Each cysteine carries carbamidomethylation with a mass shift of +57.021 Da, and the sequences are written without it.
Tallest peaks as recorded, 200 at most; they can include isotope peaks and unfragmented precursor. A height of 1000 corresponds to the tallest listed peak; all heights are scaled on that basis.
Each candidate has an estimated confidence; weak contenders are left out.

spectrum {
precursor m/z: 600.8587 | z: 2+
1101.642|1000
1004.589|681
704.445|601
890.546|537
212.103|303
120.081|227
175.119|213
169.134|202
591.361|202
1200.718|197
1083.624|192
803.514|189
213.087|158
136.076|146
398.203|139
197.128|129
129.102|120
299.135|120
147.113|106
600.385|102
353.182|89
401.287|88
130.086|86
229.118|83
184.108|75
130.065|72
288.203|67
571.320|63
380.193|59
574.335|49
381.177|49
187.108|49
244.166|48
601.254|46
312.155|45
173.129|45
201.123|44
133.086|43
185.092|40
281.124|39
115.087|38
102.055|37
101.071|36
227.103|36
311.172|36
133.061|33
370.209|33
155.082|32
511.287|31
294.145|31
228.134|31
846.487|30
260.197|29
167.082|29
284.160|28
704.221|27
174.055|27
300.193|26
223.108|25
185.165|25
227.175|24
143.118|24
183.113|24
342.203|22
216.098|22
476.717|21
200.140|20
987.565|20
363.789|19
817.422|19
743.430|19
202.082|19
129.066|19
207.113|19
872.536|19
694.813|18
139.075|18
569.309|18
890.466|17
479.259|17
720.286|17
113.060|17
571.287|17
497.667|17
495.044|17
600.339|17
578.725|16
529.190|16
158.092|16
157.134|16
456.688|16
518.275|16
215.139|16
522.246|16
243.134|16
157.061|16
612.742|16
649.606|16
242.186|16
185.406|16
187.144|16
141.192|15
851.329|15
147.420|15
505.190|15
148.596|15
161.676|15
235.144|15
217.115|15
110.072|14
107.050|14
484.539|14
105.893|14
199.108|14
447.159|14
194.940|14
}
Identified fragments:
ion	m/z
y1 +R	175.119
y2 +L	288.203
y3 +L	401.287
y4 +W[+3.9949]	591.361
y5 +L	704.445
y6 +V	803.514
y7 +S	890.546
y8 +N	1004.589
y9 +P	1101.642
b2 +VP	197.128
b3 +N	311.172
b4 +S	398.203
y1-NH3	158.092
y4-NH3	574.335
y7-H2O	872.536
y8-NH3	987.565
y9-H2O	1083.624
b3-NH3	294.145
b4-H2O	380.193
b4-NH3	381.177
b5-H2O	479.259
a2	169.134
a4	370.209
p	1200.718
internal PN-CO	184.108
internal SV	187.108
internal NS	202.082
internal PN	212.103
internal LL	227.175
internal PNS-H2O	281.124
internal PNS	299.135
internal SVL	300.193
internal PNSVL	511.287
Sequence: VPNSVLW[+3.9949]LLR
Posterior probability: 90%
Modified residues: oxidation to kynurenine on W7
Precursor error: +0.2 ppm
Measured neutral mass: 1199.703 Da

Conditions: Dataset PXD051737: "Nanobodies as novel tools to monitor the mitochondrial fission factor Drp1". The sample analysed here came from Homo sapiens. Conditions of this sample: strain: HEK293; material: cell lysate pull-down (bound fraction); extract: nanotrap immunoprecipitation. Proteins were cut into peptides with trypsin. MS/MS acquired on Q Exactive HF. Note that fragments of known charge are reported as if singly charged.